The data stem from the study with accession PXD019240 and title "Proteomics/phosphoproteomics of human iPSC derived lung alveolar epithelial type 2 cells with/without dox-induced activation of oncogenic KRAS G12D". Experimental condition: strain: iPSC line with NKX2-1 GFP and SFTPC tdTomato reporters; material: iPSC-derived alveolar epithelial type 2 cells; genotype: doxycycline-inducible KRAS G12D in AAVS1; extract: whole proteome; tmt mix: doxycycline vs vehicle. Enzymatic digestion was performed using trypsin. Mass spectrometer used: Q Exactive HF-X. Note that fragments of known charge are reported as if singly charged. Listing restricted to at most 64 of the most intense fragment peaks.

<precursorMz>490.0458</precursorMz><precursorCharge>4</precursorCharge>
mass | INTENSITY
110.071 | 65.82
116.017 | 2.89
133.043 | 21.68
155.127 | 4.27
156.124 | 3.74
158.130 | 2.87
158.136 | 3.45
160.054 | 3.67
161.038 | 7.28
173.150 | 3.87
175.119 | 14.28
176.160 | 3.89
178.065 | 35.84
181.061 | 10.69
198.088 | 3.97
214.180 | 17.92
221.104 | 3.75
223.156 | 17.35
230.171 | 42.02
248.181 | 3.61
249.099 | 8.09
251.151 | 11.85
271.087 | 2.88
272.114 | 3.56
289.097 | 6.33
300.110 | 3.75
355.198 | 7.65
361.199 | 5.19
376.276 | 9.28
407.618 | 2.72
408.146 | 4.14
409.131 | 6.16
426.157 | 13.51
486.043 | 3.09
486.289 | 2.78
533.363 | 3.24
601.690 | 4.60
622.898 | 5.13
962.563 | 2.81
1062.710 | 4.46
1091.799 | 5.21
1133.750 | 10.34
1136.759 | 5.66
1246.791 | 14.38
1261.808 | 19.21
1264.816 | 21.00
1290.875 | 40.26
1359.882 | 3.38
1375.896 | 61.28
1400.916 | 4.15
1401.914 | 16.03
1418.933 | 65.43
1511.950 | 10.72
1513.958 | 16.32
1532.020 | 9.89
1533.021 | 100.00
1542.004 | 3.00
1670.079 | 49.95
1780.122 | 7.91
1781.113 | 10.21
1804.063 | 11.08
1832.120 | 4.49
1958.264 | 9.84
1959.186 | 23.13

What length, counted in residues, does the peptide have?
10 residues in total.

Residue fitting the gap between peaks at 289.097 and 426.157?
The difference is 137.060, which corresponds to histidine (H), residue mass 137.059.

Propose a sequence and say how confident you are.
C(cam)QHLQAEK(tmt)K(tmt)K(tmt), 0.99

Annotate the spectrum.
110.071 = immonium H | 133.043 = a1+ | 230.171 = cleaved tag | 271.087 = b2-H2O+ | 289.097 = b2+ | 376.276 = y1+ | 408.146 = b3-H2O+ | 409.131 = b3-NH3+ | 426.157 = b3+ | 1290.875 = y5+ | 1400.916 = y6-H2O+ | 1401.914 = y6-NH3+ | 1418.933 = y6+ | 1532.020 = y7+ | 1780.122 = y9-NH3+ | 1781.113 = y9-NH3+ isotope

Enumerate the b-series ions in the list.
b2 and b3.

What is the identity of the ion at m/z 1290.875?
m/z 1290.875 corresponds to y5+, i.e. the last 5 residues (AEKKK), charge 1+.